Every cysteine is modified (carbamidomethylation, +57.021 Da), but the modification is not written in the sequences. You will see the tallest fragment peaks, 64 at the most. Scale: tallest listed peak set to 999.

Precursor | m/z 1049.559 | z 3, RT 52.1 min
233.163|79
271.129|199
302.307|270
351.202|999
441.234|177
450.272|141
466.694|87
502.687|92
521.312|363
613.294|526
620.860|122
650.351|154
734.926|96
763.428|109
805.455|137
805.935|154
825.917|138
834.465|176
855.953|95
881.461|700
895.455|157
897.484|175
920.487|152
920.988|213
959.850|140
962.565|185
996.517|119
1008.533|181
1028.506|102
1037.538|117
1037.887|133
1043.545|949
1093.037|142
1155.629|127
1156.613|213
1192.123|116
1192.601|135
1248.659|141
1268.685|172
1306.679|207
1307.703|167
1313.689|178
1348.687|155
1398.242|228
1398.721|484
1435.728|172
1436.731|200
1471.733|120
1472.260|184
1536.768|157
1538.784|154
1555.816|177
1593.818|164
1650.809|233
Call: [Carbamyl]-VEADRPGKLFIGGLNTETNEKALEAVFGK
ID confidence: 0.35
Peak annotations: y3 +FGK at 351.20 | y4 +V at 450.27 | y5 +A at 521.31 | y6 +E at 650.35 | y7 +L at 763.43 | y8 +A at 834.47 | y9 +K at 962.57 | y12 +TNE at 1306.68 | y13 +E at 1435.73 | y14 +T at 1536.77 | y15 +N at 1650.81 | y15^2 at 825.92 | b10 at 1156.61 | b15^2 at 805.94 | b17^2 +TE at 920.99 | b19^2 +TN at 1028.51 | b20^2 +E at 1093.04 | b22^2 +KA at 1192.60 | b24^2 +LE at 1313.69 | b26^2 +AV at 1398.72 | b27^2 +F at 1472.26 | b15-NH3 at 1593.82 | precursor-H2O^3 at 1043.55 | y13 M+1 at 1436.73

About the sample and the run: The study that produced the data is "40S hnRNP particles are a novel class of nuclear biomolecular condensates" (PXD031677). The sample was obtained from Homo sapiens. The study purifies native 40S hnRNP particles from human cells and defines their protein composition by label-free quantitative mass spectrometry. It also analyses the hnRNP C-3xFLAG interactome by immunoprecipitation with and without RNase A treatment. Proteolysis was carried out with trypsin.